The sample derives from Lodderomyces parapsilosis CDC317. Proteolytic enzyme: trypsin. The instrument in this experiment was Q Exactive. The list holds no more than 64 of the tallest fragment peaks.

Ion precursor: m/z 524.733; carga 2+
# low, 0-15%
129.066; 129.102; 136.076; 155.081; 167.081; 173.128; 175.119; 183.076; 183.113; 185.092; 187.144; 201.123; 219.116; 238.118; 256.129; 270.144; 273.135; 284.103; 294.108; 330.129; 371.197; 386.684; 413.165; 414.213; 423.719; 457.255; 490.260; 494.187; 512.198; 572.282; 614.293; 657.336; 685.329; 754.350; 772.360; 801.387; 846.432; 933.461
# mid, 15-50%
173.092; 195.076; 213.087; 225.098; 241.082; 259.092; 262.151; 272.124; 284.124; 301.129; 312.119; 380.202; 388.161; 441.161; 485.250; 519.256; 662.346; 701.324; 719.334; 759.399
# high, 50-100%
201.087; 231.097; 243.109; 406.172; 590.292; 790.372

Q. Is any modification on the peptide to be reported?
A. Modifications to report: none.

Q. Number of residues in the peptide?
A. Length: 9 residues.

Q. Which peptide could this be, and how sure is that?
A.
  EEAEALYHS (almost certain, 99%)

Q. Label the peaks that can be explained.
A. 136.08 = Y immonium | 173.09 = internal EA-CO | 183.08 = internal EA-H2O | 201.09 = internal EA | 225.10 = y2-H2O+ | 231.10 = a2+ | 241.08 = b2-H2O+ | 243.11 = y2+ | 259.09 = b2+ | 272.12 = internal AEA | 273.14 = internal YH-CO | 301.13 = internal YH | 312.12 = b3-H2O+ | 330.13 = b3+ | 386.68 = y7-H2O++ | 388.16 = y3-H2O+ | 406.17 = y3+ | 414.21 = internal LYH | 441.16 = b4-H2O+ | 485.25 = internal ALYH | 512.20 = b5-H2O+ | 519.26 = y4+ | 572.28 = y5-H2O+ | 590.29 = y5+ | 701.32 = y6-H2O+ | 719.33 = y6+ | 772.36 = y7-H2O+ | 790.37 = y7+